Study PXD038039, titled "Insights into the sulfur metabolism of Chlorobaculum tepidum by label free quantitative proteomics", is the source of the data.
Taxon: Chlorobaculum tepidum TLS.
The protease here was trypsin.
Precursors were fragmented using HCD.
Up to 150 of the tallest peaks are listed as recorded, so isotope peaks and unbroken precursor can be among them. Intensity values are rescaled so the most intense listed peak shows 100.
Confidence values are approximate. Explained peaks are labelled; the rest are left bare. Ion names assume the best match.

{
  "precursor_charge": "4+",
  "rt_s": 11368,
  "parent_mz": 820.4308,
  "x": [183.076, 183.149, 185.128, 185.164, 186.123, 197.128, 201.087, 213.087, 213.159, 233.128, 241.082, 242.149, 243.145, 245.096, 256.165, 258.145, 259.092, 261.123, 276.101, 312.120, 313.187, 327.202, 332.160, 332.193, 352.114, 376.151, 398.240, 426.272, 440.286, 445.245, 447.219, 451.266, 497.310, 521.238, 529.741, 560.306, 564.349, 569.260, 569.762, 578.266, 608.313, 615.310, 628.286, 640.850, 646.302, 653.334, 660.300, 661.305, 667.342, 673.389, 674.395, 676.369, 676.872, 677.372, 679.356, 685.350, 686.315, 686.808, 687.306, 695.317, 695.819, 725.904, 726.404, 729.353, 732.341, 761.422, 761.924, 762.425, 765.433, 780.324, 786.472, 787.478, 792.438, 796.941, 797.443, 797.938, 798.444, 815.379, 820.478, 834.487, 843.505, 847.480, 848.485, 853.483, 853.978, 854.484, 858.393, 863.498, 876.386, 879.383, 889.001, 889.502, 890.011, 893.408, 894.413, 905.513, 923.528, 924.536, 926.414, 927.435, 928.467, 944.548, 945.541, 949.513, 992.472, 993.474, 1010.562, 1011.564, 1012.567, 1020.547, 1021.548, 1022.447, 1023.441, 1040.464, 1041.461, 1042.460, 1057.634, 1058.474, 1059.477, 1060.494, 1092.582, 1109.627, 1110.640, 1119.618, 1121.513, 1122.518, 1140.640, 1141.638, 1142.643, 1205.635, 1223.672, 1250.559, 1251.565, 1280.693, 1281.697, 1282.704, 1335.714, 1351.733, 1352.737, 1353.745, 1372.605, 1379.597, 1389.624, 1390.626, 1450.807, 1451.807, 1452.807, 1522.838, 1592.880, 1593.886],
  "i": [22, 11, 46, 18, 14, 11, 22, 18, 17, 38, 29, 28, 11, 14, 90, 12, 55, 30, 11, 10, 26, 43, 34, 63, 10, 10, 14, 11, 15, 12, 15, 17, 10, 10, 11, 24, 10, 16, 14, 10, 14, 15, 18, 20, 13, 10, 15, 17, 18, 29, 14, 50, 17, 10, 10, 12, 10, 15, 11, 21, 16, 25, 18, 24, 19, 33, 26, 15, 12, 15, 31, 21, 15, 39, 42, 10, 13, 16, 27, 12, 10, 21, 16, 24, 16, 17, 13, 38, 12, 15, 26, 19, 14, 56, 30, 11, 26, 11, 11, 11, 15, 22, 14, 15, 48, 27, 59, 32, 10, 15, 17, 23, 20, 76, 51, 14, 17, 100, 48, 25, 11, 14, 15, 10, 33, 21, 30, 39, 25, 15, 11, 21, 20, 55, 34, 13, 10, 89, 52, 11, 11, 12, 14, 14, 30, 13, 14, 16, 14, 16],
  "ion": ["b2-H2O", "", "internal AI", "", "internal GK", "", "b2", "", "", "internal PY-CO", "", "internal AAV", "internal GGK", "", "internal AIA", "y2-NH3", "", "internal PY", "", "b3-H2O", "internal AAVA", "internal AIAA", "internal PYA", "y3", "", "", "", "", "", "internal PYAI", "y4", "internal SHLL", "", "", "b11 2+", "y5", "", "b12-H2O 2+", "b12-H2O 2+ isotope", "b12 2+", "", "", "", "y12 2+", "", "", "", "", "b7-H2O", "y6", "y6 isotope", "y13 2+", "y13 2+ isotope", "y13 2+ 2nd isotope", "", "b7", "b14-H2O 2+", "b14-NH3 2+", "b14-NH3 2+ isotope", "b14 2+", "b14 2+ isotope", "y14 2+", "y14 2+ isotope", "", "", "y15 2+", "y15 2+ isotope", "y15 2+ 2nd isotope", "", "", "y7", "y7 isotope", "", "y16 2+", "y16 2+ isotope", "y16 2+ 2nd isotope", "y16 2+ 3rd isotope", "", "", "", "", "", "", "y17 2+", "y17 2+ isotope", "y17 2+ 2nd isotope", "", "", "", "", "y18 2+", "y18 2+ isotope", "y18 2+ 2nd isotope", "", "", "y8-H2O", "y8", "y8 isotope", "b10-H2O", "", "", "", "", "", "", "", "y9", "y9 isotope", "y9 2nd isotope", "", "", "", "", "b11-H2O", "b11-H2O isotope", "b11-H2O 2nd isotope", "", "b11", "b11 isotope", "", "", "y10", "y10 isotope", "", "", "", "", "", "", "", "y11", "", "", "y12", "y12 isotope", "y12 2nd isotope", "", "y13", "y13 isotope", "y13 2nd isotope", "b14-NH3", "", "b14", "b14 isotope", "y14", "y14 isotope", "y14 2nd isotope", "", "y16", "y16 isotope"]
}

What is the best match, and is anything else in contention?
EAEGGKLGSDNPYAIAIAAVAGNVSHLLLDGQK
Assignment confidence: firm

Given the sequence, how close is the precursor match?
That is an error of -0.1 ppm, since the calculated m/z is 820.4308.